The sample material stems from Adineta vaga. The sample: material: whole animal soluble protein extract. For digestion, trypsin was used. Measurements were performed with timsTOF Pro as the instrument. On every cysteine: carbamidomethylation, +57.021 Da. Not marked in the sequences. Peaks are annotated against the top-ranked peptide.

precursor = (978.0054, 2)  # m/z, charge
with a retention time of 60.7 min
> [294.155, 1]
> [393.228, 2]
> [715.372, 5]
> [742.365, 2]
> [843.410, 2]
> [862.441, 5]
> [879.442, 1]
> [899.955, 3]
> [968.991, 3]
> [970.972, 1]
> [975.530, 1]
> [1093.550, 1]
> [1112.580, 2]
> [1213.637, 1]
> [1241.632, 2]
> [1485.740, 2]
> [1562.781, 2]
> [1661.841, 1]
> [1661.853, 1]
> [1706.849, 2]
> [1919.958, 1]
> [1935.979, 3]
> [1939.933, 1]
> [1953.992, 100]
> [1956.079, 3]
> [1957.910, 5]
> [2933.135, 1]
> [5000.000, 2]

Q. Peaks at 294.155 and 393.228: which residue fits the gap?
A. For a gap of 99.073, the match is valine (V), with residue mass 99.068.

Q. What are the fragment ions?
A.
715.372 → y6
862.441 → y7 +F
975.530 → y8 +L
1112.580 → y9 +H
1213.637 → y10 +T
1562.781 → y12 +WY
1661.841 → y13 +V
899.955 → y14++ +H
294.155 → b3 +GVH
393.228 → b4 +V
742.365 → b6 +WY
843.410 → b7 +T
1093.550 → b9 +HL
968.991 → precursor-H2O++

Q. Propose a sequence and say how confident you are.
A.
  GVHVWYTHLFPSDQLR [0.99]

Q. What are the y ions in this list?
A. y6, y7, y8, y9, y10, y12, y13 and y14.

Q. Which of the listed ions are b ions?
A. b3, b4, b6, b7 and b9.

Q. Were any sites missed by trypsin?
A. None present.